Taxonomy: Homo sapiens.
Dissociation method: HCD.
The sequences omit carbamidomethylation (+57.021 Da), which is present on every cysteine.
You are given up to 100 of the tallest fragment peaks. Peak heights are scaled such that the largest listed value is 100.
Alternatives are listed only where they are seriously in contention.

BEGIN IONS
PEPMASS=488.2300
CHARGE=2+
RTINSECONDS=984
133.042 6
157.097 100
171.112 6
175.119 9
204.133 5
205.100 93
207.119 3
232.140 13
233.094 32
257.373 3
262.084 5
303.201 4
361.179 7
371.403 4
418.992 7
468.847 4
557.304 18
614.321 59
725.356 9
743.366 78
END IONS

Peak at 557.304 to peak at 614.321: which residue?
Gap: 57.017 | Match: glycine (G) | Residue mass: 57.021

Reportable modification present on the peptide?
No modification to report.

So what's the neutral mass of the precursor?
It is 974.445 Da, since (m/z − 1.00728) × 2 gives that value.

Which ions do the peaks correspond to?
y1 = 175.119 | a2 = 205.100 | y2 = 232.140 | b2 = 233.094 | y3 = 361.179 | y5 = 557.304 | y6 = 614.321 | y7-H2O = 725.356 | y7 = 743.366

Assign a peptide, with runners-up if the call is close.
TMEGPVEGR - 99%

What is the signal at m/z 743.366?
The peak at m/z 743.366 is assigned to y7, which represents the last 7 residues (EGPVEGR), charge 1+.